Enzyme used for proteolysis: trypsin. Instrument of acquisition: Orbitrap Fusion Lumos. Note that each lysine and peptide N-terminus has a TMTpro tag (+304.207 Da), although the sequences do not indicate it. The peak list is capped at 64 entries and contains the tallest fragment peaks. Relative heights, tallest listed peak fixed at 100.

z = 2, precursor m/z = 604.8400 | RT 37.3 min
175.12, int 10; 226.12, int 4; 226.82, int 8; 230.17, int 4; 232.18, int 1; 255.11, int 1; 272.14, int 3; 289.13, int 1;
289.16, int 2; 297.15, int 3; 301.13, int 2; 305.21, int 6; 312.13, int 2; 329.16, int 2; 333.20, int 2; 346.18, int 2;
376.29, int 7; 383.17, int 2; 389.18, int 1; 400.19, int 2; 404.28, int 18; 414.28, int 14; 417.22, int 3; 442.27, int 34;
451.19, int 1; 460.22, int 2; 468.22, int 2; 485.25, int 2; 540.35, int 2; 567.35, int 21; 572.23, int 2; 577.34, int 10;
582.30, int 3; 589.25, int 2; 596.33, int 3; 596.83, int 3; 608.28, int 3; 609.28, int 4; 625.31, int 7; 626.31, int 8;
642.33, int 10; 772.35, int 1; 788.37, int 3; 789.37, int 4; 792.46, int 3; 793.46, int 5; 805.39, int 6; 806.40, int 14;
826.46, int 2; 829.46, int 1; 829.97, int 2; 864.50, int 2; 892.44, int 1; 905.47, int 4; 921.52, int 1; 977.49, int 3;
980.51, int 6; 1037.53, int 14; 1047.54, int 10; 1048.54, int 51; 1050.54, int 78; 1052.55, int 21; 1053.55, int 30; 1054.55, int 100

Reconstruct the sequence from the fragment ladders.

From precursor m/z 604.8400 and charge 2+, the neutral mass comes to 1207.665 Da.

The y ladder begins at 19.018 (water plus a proton) and is read from the C-terminus:
y1 175.12: +156.10 = R
y2 289.16: +114.04 = N
y3 346.18: +57.02 = G
y4 417.22: +71.04 = A
y6 642.33: +225.11 = tentatively P + Q, order unknown
y7 805.39: +163.06 = Y
Subtract the last y ion from the whole peptide (MH+): 403.28 = V with the terminal +304.21

With a proton (1.007) as the starting point, the b ladder from the N-terminus reads:
b1 404.28: +403.27 = V with the terminal +304.21
b2 567.35: +163.07 = Y
b4 792.46: +225.11 = tentatively P + Q, order unknown

From these steps alone: VY[gap 225.11]AGNR.

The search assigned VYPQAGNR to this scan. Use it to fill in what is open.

225.11: PQ, 225.111 by calculation
Total: 1207.663 Da calculated, 1207.665 Da from the precursor.

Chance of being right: 0.99
What each peak is: y1 +R 175.12; y2 +N 289.16; y3 +G 346.18; y4 +A 417.22; y6 +PQ 642.33; y7 +Y 805.39; b1 +V 404.28; b2 +Y 567.35; b4 +PQ 792.46; y2-NH3 272.14; y3-NH3 329.16; y4-NH3 400.19; y6-NH3 625.31; y7-NH3 788.37; a1 376.29; whole tag 305.21